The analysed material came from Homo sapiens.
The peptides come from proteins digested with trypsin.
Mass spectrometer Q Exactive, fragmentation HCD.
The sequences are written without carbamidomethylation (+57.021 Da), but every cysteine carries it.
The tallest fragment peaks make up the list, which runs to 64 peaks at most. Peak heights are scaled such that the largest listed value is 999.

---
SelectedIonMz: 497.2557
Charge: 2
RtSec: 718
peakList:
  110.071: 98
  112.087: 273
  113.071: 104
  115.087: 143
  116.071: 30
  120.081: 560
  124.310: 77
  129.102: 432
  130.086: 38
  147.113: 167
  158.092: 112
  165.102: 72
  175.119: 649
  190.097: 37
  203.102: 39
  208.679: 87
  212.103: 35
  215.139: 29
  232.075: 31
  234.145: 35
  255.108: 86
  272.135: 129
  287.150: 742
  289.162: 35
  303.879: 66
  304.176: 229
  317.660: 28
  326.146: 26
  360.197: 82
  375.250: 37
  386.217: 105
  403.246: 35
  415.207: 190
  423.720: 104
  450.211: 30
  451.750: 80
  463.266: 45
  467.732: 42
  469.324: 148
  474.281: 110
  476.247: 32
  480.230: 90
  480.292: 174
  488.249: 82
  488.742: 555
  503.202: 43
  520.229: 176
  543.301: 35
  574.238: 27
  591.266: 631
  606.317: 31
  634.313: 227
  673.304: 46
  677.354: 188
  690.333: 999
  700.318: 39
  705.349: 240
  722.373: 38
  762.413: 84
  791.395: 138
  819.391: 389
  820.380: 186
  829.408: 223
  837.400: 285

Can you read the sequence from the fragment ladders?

From precursor m/z 497.2557 and charge 2+, the neutral mass comes to 992.497 Da.

y ladder, starting at 19.018 for water plus a proton, read from the C-terminus:
y1 175.119: +156.101 = R
y2 289.162: +114.043 = N
y3 360.197: +71.035 = A
y4 520.229: +160.032 = C(+57.02)
y5 591.266: +71.037 = A
y6 690.333: +99.067 = V
The last y ion falls 303.17 short of MH+, which corresponds to perhaps F + R (order unknown)

Starting from a proton (1.007), the b series reads from the N-terminus:
b2 304.176: +303.169 = perhaps F + R (order unknown)
b3 403.246: +99.070 = V
b4 474.281: +71.035 = A
b5 634.313: +160.032 = C(+57.02)
b6 705.349: +71.036 = A
b7 819.391: +114.042 = N
Mass difference, last b ion to MH+ minus H2O: 156.10 = R

Together the steps give [303.169]VACANR, with each open stretch written as its mass.

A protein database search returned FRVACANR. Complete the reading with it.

- FR: calculated 303.170, observed 303.169
Calculated mass 992.497 Da; observed 992.497 Da.

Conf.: 0.99
Assigned peaks:
| m/z | ion |
|---|---|
| 690.333 | y6 |
| 287.150 | b2-NH3 |
| 175.119 | y1 |
| 591.266 | y5 |
| 120.081 | immonium F |
| 488.742 | parent-NH3 2+ |
| 819.391 | b7 |
| 112.087 | immonium R-NH3 |
| 705.349 | b6 |
| 304.176 | b2 |
| 634.313 | b5 |
| 829.408 | y7-NH3 |
| 415.207 | y7-NH3 2+ |
| 677.354 | a6 |
| 520.229 | y4 |
| 791.395 | a7 |
| 272.135 | y2-NH3 |
| 158.092 | y1-NH3 |
| 474.281 | b4 |
| 386.217 | b3-NH3 |
| 423.720 | y7 2+ |
| 360.197 | y3 |
| 488.249 | parent-H2O 2+ |
| 673.304 | y6-NH3 |
| 503.202 | y4-NH3 |
| 375.250 | a3 |
| 403.246 | b3 |
| 289.162 | y2 |
| 232.075 | internal AC |
| 606.317 | a5 |
| 317.660 | b5 2+ |
| 574.238 | y5-NH3 |